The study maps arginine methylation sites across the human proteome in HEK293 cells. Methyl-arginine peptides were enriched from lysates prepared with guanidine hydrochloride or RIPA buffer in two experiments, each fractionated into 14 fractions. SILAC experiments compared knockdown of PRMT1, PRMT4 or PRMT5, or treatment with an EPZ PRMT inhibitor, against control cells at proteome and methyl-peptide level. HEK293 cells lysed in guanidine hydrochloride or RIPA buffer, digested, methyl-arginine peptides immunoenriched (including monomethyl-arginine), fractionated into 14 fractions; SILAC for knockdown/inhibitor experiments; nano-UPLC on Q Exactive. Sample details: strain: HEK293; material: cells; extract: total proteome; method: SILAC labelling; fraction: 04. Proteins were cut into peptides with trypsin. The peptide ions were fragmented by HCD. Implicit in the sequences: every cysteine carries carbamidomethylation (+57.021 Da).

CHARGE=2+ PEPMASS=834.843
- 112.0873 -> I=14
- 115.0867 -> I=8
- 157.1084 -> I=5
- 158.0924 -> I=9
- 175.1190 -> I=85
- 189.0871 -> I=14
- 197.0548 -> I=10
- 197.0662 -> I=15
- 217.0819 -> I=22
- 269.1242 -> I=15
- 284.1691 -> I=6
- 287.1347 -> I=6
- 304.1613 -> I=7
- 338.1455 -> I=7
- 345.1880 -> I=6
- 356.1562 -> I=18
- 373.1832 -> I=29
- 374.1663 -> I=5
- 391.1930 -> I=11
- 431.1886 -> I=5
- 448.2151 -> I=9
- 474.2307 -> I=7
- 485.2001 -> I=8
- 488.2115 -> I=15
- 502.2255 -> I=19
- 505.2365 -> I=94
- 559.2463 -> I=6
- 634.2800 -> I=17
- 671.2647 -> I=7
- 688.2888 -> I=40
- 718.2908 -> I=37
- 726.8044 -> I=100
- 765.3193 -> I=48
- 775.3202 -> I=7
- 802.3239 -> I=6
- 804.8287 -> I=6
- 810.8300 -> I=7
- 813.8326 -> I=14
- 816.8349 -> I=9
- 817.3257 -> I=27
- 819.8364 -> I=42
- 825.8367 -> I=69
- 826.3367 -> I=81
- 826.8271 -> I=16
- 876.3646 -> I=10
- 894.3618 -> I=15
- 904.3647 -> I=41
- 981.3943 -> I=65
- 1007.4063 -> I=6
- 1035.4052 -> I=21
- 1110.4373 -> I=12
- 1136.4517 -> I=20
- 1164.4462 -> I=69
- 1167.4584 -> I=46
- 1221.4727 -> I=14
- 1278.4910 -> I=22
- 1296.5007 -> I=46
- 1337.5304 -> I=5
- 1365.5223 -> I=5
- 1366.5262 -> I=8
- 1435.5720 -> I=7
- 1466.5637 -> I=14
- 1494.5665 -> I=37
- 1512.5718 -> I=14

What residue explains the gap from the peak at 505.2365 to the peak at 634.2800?
The gap is 129.0435, which matches glutamate (E), residue mass 129.0426.

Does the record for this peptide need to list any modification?
Negative.

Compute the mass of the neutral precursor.
The calculation (m/z − 1.00728) × 2 returns 1667.671 Da.

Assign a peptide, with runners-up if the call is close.
SEREGESEMEGGSER [0.99]

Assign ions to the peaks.
175.1190 = y1; 304.1613 = y2; 391.1930 = y3; 448.2151 = y4; 505.2365 = y5; 634.2800 = y6; 765.3193 = y7; 894.3618 = y8; 981.3943 = y9; 1110.4373 = y10; 1167.4584 = y11; 1296.5007 = y12; 726.8044 = y13++; 217.0819 = b2; 373.1832 = b3; 502.2255 = b4; 559.2463 = b5; 688.2888 = b6; 775.3202 = b7; 904.3647 = b8; 1035.4052 = b9; 1164.4462 = b10; 1221.4727 = b11; 1278.4910 = b12; 1365.5223 = b13; 1494.5665 = b14; 157.1084 = y1-H2O; 158.0924 = y1-NH3; 287.1347 = y2-NH3; 374.1663 = y3-NH3; 431.1886 = y4-NH3; 488.2115 = y5-NH3; 1435.5720 = y13-NH3; 718.2908 = y13-NH3++; 356.1562 = b3-NH3; 485.2001 = b4-NH3; 671.2647 = b6-NH3; 189.0871 = a2; 345.1880 = a3; 474.2307 = a4; 876.3646 = a8; 1007.4063 = a9; 1136.4517 = a10; 1337.5304 = a13; 1466.5637 = a14; 825.8367 = prec-H2O++; 826.3367 = prec-NH3++; 112.0873 = imm(R-NH3); 1366.5262 = b13 M+1

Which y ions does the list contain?
y1, y2, y3, y4, y5, y6, y7, y8, y9, y10, y11, y12 and y13.

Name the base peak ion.
m/z 726.8044: y13++, the last 13 residues (REGESEMEGGSER), charge 2+.

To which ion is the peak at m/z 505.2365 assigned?
The signal at m/z 505.2365 corresponds to y5, namely the last 5 residues (GGSER), charge 1+.

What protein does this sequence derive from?
Transcription elongation factor A protein-like 4 (TCEAL4, Q96EI5), residues 76 to 90.